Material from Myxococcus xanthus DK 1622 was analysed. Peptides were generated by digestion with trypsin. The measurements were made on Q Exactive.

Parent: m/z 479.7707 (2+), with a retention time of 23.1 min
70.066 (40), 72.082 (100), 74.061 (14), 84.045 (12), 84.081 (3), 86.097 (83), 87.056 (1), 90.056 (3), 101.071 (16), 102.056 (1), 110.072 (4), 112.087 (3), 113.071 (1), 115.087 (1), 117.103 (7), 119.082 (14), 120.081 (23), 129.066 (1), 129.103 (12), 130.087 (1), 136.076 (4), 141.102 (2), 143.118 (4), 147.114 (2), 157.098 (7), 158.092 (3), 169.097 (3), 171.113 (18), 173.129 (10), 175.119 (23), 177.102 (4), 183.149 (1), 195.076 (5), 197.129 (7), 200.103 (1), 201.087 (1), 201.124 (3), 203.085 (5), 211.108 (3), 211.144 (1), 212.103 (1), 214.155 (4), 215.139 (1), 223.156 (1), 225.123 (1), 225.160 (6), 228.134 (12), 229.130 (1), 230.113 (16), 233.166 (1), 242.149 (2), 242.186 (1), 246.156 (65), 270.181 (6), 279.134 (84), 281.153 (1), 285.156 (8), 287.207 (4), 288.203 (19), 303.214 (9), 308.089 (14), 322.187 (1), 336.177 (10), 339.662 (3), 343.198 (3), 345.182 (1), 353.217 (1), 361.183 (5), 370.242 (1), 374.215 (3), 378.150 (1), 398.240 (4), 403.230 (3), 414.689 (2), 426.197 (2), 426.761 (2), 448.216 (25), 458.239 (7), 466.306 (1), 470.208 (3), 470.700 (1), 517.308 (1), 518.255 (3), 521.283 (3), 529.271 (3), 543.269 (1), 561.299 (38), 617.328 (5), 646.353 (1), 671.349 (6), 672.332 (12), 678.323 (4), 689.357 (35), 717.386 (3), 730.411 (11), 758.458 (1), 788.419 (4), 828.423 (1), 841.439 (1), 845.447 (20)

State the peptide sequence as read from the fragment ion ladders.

The precursor ion at m/z 479.7707 carries charge 2+, so its neutral mass is 957.527 Da.

With water plus a proton (19.018) as the starting point, the y ladder from the C-terminus reads:
y1 175.119: +156.101 = R
y2 246.156: +71.037 = A
y3 361.183: +115.027 = D
y4 448.216: +87.033 = S
y5 561.299: +113.083 = L/I
y6 689.357: +128.058 = Q
y7 788.419: +99.062 = V
y8 845.447: +57.028 = G
The gap from the last y ion to the whole peptide (MH+) is 113.09, which corresponds to L/I

The b ions, taken from the N-terminus, build up from a proton (1.007):
b2 171.113: +170.106 = tentatively A + V, or G + L/I, order unknown
b3 270.181: +99.068 = V
b4 398.240: +128.059 = Q

Matched to LGVQLSDAR, 957.524 Da calc. The steps do not tell L from I, so the letters chosen there are not shown by the ladders.

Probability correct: 99%
Identified fragments: immonium V 72.082, immonium L/I 86.097, y2 246.156, y5 561.299, y6 689.357, y4 448.216, y1 175.119, y8 845.447, b2 171.113, immonium Q 101.071, y6-NH3 672.332, internal GV-CO 129.103, immonium Q-NH3 84.045, internal VQ 228.134, y6-H2O++ 336.177, internal LS-CO 173.129, internal GVQ 285.156, internal GV 157.098, b3 270.181, y6-H2O 671.349, y3 361.183, b4 398.240, y7 788.419, internal QL-CO 214.155, a2 143.118, internal LS 201.124, y1-NH3 158.092, immonium R-NH3 112.087, internal QL 242.149, y2-NH3 229.130, y8-NH3 828.423, y5++ 281.153, y6++ 345.182, a4 370.242, a3 242.186